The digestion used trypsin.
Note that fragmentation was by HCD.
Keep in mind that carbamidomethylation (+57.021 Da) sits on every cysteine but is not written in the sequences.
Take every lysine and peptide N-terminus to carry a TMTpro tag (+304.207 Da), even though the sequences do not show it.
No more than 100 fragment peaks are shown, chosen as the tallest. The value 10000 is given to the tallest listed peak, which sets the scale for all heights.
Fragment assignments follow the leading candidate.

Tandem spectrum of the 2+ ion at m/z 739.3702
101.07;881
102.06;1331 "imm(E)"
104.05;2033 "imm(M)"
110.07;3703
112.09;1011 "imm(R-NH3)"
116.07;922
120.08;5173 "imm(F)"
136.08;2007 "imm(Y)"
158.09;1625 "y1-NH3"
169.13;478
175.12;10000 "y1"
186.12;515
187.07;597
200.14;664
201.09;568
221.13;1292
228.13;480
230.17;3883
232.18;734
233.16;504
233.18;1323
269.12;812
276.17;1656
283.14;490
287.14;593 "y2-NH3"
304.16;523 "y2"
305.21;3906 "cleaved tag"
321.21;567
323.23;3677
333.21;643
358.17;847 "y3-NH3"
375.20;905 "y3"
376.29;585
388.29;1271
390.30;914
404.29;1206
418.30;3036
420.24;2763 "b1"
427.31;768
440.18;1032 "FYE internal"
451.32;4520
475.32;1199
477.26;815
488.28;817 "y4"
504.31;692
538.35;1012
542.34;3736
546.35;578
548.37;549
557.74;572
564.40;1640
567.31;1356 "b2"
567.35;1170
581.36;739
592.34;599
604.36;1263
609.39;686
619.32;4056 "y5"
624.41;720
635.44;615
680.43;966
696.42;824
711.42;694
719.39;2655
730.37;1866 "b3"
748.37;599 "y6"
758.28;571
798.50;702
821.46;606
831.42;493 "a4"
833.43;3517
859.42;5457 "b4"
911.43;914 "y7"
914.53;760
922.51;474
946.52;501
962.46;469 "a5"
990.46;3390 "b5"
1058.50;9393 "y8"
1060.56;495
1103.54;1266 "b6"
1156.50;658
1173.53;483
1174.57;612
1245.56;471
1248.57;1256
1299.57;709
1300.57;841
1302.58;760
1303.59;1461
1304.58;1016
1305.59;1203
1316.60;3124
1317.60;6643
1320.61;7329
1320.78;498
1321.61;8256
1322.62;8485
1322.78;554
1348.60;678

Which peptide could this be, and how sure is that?
DFYEMLAER, probability 99%
Likely co-fragmented peptide: VYIYALK, charge 2, m/z 739.47; its peaks: y1 451.32, y2 564.40, b2 567.35, y3 635.44, b3 680.43, y4 798.50, b5 914.53